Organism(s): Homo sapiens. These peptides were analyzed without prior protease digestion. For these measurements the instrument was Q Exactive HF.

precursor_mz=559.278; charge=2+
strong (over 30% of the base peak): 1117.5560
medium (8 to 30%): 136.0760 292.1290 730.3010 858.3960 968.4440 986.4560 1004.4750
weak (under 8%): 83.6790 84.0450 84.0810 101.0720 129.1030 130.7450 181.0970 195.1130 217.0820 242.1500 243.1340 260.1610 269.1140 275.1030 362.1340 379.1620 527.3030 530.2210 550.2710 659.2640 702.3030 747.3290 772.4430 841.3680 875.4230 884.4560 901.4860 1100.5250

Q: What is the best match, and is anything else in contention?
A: REEDEAKQL 0.99

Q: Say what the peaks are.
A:
  84.0450 Imm-E-H2O
  84.0810 Imm-K-NH3
  101.0720 Imm-Q
  242.1500 y2-H2O
  243.1340 y2-NH3
  260.1610 y2
  530.2210 b4
  550.2710 parent-H2O++
  659.2640 b5
  702.3030 a6
  730.3010 b6
  841.3680 b7-NH3
  858.3960 b7
  968.4440 b8-H2O
  986.4560 b8
  1117.5560 parent

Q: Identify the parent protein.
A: CCAAT/enhancer-binding protein alpha (CEBPA, P49715), residues 165 to 173.

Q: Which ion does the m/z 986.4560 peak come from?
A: The signal at m/z 986.4560 corresponds to b8, namely the first 8 residues (REEDEAKQ), charge 1+.